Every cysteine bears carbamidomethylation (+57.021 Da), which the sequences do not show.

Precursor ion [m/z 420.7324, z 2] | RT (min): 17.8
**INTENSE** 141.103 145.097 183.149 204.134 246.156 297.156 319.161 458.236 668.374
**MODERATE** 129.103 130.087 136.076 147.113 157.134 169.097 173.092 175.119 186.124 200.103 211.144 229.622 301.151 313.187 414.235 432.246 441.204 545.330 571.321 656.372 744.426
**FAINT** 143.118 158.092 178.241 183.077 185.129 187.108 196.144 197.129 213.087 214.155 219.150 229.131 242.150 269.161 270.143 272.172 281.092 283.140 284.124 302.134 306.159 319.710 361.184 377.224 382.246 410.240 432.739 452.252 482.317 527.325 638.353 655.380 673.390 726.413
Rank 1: TAPIPDAR
Assignment confidence: 0.99
Formula: C36H61N11O12
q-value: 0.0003
Precursor neutral mass: 839.450 Da
Matched peaks: a2 = 145.10, y1-NH3 = 158.09, b2 = 173.09, y1 = 175.12, PI-CO internal = 183.15, PI internal = 211.14, PD internal = 213.09, y2-NH3 = 229.13, y4²⁺ = 229.62, a3 = 242.15, y2 = 246.16, b3 = 270.14, PDA internal = 284.12, y3 = 361.18, y4 = 458.24, y5 = 571.32, y6 = 668.37
Further peaks fit a co-eluting peptide: PAQILDGK, 2+, precursor 421.24. Ions: y1 = 147.11, b2 = 169.10, y2 = 204.13, b3 = 297.16, y3 = 319.16, b4 = 410.24, y4 = 432.25, y5 = 545.33, b6 = 638.35, y6 = 673.39, y7 = 744.43

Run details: Sample source (organism): Moorella thermoacetica ATCC 39073. The sample: strain: ATCC 39073. Digestion: trypsin. Spectra were acquired by HCD fragmentation; the instrument was Orbitrap Fusion Lumos.